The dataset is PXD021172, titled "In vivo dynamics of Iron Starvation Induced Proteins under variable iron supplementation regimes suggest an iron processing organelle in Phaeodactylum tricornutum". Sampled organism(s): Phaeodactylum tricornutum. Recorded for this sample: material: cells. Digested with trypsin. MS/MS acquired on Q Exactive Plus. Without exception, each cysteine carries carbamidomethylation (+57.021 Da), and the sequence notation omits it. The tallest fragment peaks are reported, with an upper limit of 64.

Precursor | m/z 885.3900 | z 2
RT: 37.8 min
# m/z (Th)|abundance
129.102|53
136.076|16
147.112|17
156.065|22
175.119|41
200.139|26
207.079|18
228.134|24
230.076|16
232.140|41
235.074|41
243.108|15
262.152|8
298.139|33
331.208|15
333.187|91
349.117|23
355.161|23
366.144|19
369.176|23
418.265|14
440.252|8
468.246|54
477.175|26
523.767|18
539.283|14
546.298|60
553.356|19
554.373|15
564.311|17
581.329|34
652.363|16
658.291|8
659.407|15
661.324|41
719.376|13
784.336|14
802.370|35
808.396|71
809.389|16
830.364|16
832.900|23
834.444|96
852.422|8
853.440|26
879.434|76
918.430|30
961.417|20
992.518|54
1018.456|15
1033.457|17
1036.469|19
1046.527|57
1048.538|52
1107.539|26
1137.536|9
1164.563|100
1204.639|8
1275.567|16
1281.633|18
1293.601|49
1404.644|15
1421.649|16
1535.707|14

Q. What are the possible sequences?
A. M[+15.9949]SNQEGDLAFDSQVGR
How sure: almost certain
Also possible: none

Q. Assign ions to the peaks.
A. 1164.563 y11, 879.434 y8, 808.396 y7, 546.298 y5, 992.518 y9, 1293.601 y12, 661.324 y6, 232.140 y2, 235.074 b2, 175.119 y1, 1107.539 y10, 477.175 b4, 349.117 b3, 207.079 a2, 331.208 y3, 1404.644 y13-NH3, 1535.707 y14